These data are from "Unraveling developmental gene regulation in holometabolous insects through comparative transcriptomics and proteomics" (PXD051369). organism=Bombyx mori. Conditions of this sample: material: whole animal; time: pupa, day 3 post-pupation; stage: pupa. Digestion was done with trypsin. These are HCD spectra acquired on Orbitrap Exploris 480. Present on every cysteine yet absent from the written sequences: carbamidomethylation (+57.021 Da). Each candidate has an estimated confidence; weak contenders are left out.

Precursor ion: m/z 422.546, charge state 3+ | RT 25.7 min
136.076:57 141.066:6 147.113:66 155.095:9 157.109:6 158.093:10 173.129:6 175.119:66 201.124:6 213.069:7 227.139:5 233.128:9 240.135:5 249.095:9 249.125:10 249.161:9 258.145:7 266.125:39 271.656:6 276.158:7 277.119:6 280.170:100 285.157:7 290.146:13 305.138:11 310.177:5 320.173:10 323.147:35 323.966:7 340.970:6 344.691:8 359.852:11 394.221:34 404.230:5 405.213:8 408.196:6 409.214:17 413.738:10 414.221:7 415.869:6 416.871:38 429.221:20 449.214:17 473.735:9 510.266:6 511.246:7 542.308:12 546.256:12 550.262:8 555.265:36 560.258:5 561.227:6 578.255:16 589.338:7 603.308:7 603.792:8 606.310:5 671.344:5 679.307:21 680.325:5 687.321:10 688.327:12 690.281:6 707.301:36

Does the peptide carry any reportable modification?
Modifications to report: none.

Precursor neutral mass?
1264.616 Da, found by subtracting 1.00728 from the m/z and multiplying the difference by 3.

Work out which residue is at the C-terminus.
R = arginine.

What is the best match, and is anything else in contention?
RYEEEIRDR, probability 0.99

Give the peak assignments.
280.17 -> y_4(2+) | 175.12 -> y_1 | 136.08 -> Imm-Y | 416.87 -> precursor-17(3+) | 555.27 -> y_8(2+) | 707.30 -> b_5 | 679.31 -> a_5 | 429.22 -> y_3-17 | 449.21 -> b_3 | 409.21 -> y_6(2+) | 578.26 -> b_4 | 290.15 -> y_2 | 542.31 -> y_4-17 | 546.26 -> b_8(2+) | 320.17 -> b_2 | 158.09 -> y_1-17 | 473.74 -> y_7(2+) | 344.69 -> y_5(2+) | 550.26 -> a_4 | 690.28 -> b_5-17 | 561.23 -> b_4-17 | 157.11 -> y_1-18 | 271.66 -> y_4-17(2+) | 671.34 -> y_5-17